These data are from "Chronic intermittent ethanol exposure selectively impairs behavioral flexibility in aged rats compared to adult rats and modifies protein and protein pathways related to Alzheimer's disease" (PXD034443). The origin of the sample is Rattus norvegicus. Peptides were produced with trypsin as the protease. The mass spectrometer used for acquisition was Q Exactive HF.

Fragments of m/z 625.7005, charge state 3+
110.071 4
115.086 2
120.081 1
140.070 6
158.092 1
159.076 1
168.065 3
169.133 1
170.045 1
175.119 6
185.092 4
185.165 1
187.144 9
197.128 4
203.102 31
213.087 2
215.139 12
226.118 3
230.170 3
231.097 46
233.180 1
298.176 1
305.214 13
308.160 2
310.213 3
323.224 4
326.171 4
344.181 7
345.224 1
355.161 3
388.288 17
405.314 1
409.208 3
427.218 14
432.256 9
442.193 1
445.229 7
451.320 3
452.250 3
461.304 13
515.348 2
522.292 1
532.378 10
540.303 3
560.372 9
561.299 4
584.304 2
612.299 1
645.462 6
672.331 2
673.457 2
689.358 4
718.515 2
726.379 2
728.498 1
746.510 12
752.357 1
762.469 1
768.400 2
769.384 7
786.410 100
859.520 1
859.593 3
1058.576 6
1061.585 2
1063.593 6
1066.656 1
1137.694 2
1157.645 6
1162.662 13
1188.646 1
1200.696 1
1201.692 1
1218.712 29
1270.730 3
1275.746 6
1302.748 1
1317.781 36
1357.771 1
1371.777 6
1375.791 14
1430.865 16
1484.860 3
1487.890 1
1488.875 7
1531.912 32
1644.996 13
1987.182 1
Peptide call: TEITIVK(+304.21)PQESGLR
Reliability: 99%
Chemical formula: C76[13C]7H144N20[15N]2O26
Calculated monoisotopic mass: 1874.0798 Da
Precursor mass error: -0.1 ppm
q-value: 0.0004
Observed mass: 1874.080 Da
Marked peaks: {"175.119": "y1", "345.224": "y3", "432.256": "y4", "561.299": "y5", "689.358": "y6", "786.410": "y7", "1218.712": "y8", "1317.781": "y9", "1430.865": "y10", "1531.912": "y11", "1644.996": "y12", "231.097": "b2", "344.181": "b3", "445.229": "b4", "158.092": "y1-NH3", "672.331": "y6-NH3", "768.400": "y7-H2O", "769.384": "y7-NH3", "1200.696": "y8-H2O", "1201.692": "y8-NH3", "213.087": "b2-H2O", "326.171": "b3-H2O", "427.218": "b4-H2O", "540.303": "b5-H2O", "203.102": "a2", "187.144": "internal-IT-CO", "197.128": "internal-IT-H2O", "215.139": "internal-IT", "226.118": "internal-PQ", "355.161": "internal-PQE", "442.193": "internal-PQES", "532.378": "internal-VK(+304.21)", "612.299": "internal-PQESGL", "645.462": "internal-IVK(+304.21)", "746.510": "internal-TIVK(+304.21)", "305.214": "intact tag"}